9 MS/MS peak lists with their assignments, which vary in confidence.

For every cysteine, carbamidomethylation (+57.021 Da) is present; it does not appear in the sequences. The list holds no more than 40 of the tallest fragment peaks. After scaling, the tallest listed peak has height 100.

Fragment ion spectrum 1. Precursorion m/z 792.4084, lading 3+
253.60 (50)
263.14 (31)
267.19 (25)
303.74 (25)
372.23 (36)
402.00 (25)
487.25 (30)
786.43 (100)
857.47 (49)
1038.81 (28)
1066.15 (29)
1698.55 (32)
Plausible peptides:
* SAEFTVNALEAGSGALALSVDGPAK - 60%
Annotation: 372.23 y4, 487.25 y5, 786.43 y8, 857.47 y9

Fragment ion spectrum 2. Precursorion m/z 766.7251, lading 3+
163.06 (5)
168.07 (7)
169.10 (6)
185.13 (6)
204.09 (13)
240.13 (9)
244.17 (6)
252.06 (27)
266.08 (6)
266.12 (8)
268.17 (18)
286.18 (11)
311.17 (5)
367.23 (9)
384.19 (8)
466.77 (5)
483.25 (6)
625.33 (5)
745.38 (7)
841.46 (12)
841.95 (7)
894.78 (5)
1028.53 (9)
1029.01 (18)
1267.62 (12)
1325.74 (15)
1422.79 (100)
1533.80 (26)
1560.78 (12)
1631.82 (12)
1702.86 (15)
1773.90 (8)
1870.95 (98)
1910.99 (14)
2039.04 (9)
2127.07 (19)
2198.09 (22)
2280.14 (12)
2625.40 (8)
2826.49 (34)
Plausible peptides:
* QMQTQMQPPPAQPPARPAAPR - 90%
Chemical formula: C98H160N32O28S2 | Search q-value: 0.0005 | Protein's organism: Nematostella vectensis
Annotation: 240.13 internal PAA, 466.77 y9++, 841.46 y16++, 1325.74 y13, 1422.79 y14, 1533.80 y15-NH3, 1910.99 y18, 2039.04 y19

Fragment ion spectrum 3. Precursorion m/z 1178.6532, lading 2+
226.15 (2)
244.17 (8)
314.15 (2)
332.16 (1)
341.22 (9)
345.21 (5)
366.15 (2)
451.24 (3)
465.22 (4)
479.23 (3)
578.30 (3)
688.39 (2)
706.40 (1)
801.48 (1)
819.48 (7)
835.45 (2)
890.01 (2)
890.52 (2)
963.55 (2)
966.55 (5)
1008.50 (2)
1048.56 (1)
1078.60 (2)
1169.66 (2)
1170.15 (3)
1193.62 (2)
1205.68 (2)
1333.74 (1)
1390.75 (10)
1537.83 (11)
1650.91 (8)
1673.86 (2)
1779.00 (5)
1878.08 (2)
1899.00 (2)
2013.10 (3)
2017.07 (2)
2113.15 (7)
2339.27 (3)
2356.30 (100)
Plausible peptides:
* ISMFVKLFGQELKFTEITPK - 99%
Chemical formula: C112H178N24O29S | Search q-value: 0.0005 | Protein's organism: Nematostella vectensis
Annotation: 226.15 y2-H2O, 244.17 y2, 314.15 b3-H2O, 332.16 b3, 345.21 y3, 366.15 internal SMF, 451.24 a4, 465.22 internal SMFV, 479.23 b4, 578.30 b5, 688.39 y6, 706.40 b6, 801.48 b7-H2O, 819.48 b7, 835.45 y7, 890.01 y15++, 963.55 y8, 966.55 b8, 1048.56 b18-NH3++, 1078.60 y18++, 1169.66 parent-H2O++, 1170.15 parent-NH3++, 1205.68 y10, 1333.74 y11, 1390.75 y12, 1537.83 y13, 1650.91 y14, 1779.00 y15, 1878.08 y16, 1899.00 b16, 2113.15 b18, 2356.30 parent

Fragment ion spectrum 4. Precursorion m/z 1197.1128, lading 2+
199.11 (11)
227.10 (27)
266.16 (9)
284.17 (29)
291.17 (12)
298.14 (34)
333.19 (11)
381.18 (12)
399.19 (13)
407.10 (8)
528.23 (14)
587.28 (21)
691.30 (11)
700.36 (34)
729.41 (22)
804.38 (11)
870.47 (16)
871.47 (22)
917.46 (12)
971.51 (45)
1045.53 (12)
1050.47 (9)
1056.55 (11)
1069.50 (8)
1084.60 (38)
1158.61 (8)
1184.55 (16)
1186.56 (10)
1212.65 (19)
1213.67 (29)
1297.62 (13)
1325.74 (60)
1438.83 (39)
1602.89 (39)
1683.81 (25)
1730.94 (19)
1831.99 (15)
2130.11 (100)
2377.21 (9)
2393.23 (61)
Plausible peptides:
* YTPEATEYLLQLTGILTSDHK - 99%
Chemical formula: C108H169N25O36 | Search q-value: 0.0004 | Protein's organism: Nematostella vectensis
Annotation: 266.16 y2-H2O, 284.17 y2, 298.14 internal PEA, 399.19 internal TPEA, 528.23 internal PEATE, 587.28 y5, 691.30 internal PEATEY, 700.36 y6, 870.47 y8, 971.51 y9, 1050.47 b9-H2O, 1056.55 y19-NH3++, 1084.60 y10, 1212.65 y11, 1325.74 y12, 1438.83 y13, 1730.94 y15, 1831.99 y16, 2393.23 parent

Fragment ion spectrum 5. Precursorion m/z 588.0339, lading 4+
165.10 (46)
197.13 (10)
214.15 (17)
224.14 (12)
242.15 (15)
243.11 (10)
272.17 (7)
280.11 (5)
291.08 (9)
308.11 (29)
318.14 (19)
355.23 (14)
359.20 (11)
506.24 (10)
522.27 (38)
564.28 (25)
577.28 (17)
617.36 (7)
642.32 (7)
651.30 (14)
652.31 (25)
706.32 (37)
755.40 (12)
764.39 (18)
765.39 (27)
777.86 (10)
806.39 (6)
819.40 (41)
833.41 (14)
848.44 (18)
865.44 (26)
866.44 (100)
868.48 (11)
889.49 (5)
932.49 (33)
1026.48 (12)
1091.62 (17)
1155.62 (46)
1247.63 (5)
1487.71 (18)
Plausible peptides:
* SKQNQQMQEMQEELDQVKK - 60%
Annotation: 617.36 y5, 1247.63 y10, 1487.71 y12-NH3

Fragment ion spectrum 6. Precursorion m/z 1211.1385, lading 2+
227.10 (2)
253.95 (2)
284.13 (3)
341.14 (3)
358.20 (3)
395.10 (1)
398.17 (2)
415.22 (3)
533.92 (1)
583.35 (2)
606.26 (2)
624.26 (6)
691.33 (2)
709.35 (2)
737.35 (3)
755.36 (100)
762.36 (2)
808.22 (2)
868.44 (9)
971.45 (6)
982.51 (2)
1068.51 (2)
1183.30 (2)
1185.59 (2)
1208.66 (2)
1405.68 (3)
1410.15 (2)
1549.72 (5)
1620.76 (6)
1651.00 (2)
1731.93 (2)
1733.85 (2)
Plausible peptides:
* LDQILLNGNNITMLIPGGEGPEI - 90%
Chemical formula: C106H177N27O35S | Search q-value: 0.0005 | Protein's organism: Nematostella vectensis
Annotation: 227.10 internal PE, 284.13 internal EGP, 341.14 internal PGGE, 358.20 y3, 398.17 internal PGGEG, 415.22 y4, 583.35 b5, 737.35 y8-H2O, 755.36 y8, 868.44 y9, 1208.66 b11

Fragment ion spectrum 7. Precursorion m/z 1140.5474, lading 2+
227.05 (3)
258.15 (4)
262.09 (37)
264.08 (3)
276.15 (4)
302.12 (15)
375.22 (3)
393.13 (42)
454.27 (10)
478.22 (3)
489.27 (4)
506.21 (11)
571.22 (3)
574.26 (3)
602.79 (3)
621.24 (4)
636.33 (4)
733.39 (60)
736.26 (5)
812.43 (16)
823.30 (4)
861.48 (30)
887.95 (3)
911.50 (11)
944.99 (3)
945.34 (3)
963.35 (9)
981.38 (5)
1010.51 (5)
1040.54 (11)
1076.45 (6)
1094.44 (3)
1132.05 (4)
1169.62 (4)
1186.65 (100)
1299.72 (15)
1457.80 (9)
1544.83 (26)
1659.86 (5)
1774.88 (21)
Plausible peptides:
* TCMIDDSGTLPLDKPFNVEK - 99%
Chemical formula: C98H158N24O34S2 | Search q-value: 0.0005 | Protein's organism: Nematostella vectensis
Annotation: 258.15 y2-H2O, 262.09 b2, 276.15 y2, 375.22 y3, 393.13 b3, 454.27 internal PLDK, 478.22 a4, 489.27 y4, 506.21 b4, 621.24 b5, 636.33 y5, 733.39 y6, 736.26 b6, 823.30 b7, 861.48 y7, 887.95 y16++, 963.35 b9-H2O, 1094.44 b10, 1169.62 y10-NH3, 1186.65 y10, 1299.72 y11, 1457.80 y13, 1544.83 y14, 1659.86 y15, 1774.88 y16

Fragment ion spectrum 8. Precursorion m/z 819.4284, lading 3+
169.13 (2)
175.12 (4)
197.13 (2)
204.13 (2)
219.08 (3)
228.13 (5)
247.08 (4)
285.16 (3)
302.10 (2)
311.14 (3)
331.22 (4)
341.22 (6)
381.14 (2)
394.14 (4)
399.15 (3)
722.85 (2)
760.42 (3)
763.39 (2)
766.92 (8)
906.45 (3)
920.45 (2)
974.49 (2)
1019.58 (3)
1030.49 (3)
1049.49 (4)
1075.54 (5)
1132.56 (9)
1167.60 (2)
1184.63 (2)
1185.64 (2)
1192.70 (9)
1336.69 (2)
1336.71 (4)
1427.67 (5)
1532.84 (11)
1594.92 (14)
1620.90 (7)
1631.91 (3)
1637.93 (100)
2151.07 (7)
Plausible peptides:
* QADTVYFVPVTSEFIEDVIKR - 90%
Chemical formula: C113H174N26O35 | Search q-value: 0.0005 | Protein's organism: Nematostella vectensis
Annotation: 175.12 y1, 399.15 b4-NH3, 766.92 y13++, 906.45 b8-H2O, 1019.58 y8, 1336.71 y11, 1532.84 y13, 1631.91 y14

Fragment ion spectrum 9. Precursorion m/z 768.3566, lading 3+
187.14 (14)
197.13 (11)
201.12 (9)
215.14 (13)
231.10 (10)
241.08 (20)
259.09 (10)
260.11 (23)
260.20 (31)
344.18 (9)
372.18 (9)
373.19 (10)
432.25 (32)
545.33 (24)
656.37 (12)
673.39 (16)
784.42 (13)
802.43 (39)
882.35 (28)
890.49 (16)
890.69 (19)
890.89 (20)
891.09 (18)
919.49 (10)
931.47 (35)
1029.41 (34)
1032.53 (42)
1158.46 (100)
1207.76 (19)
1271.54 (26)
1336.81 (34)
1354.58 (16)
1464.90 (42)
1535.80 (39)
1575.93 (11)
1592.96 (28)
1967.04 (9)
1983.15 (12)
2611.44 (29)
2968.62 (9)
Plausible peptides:
* (+42.01)-SELEEHDFELTEEQLGDLK - 99%
Chemical formula: C99H151N23O40 | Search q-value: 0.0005 | Protein's organism: Nematostella vectensis
Annotation: 187.14 internal LT-CO, 197.13 internal LT-H2O, 215.14 internal LT, 231.10 a2, 241.08 b2-H2O, 259.09 b2, 260.20 y2, 344.18 a3, 372.18 b3, 432.25 y4, 545.33 y5, 656.37 y6-NH3, 673.39 y6, 784.42 y7-H2O, 802.43 y7, 882.35 b7, 931.47 y8, 1029.41 b8, 1032.53 y9, 1158.46 b9, 1271.54 b10, 1354.58 b11-H2O

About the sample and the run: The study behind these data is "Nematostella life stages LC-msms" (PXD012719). Source species: Nematostella vectensis. The proteins were cleaved with trypsin. Measurements were performed with Q Exactive as the instrument. Where isotope peaks gave a fragment's charge, it was converted to its singly charged m/z.